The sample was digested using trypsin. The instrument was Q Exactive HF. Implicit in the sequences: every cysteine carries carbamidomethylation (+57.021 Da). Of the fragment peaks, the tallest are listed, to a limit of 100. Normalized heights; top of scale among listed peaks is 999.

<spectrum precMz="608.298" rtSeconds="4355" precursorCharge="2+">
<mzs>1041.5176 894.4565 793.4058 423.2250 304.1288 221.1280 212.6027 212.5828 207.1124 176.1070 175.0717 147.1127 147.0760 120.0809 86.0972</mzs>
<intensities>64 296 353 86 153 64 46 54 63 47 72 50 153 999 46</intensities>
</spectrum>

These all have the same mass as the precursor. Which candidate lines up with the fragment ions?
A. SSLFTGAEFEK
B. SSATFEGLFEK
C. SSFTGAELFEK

C, SSFTGAELFEK. Totals of matched b and y ions: 4 for A, 4 for B and 6 for C.

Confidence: secure, 99%
Assignments:
86.0972 → imm. L/I
120.0809 → imm. F
147.0760 → a2
147.1127 → y1
175.0717 → b2
304.1288 → b3-H2O
423.2250 → y3
793.4058 → y7
894.4565 → y8
1041.5176 → y9